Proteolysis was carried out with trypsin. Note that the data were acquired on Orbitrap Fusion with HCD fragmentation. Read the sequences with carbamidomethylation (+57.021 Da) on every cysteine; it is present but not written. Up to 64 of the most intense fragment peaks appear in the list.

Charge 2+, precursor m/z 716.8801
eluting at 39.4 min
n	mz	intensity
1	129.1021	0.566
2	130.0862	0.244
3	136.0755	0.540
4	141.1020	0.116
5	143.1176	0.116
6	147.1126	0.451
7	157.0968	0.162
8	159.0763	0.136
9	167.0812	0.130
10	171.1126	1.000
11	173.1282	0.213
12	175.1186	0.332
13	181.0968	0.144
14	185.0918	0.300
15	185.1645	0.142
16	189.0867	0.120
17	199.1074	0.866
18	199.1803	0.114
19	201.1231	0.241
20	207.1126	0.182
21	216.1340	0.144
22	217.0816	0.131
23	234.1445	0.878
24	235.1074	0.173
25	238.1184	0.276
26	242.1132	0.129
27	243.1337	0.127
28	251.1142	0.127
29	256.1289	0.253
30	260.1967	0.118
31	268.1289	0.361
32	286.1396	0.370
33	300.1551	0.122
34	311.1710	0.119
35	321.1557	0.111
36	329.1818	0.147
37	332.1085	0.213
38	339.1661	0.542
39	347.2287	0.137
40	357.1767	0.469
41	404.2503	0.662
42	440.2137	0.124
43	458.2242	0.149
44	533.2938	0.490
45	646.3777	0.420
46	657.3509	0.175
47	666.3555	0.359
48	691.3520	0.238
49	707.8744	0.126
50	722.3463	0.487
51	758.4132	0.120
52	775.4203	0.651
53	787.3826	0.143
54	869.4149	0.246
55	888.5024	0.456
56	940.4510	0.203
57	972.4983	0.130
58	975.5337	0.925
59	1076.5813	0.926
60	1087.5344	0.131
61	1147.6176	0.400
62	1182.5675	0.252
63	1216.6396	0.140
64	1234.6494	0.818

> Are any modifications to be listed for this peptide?
Modifications to report: none.

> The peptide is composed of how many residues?
It has 14 residues.

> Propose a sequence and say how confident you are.
TPSATSIEIEGISK 99%

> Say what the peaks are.
y1 (147.1126); y2 (234.1445); y3 (347.2287); y4 (404.2503); y5 (533.2938); y6 (646.3777); y7 (775.4203); y8 (888.5024); y9 (975.5337); y10 (1076.5813); y11 (1147.6176); y12 (1234.6494); y13++ (666.3555); b2 (199.1074); b3 (286.1396); b4 (357.1767); b5 (458.2242); b8 (787.3826); y1-H2O (129.1021); y1-NH3 (130.0862); y2-H2O (216.1340); y12-H2O (1216.6396); y13-H2O++ (657.3509); b2-H2O (181.0968); b3-H2O (268.1289); b4-H2O (339.1661); b5-H2O (440.2137); a2 (171.1126); a4 (329.1818); parent-H2O++ (707.8744); internal PS-CO (157.0968); internal SA (159.0763); internal PS-H2O (167.0812); internal SI-CO (173.1282); internal PS (185.0918); internal TS (189.0867); internal SI (201.1231); internal PSA-H2O (238.1184); internal IE (243.1337); internal PSA (256.1289); internal IEG (300.1551)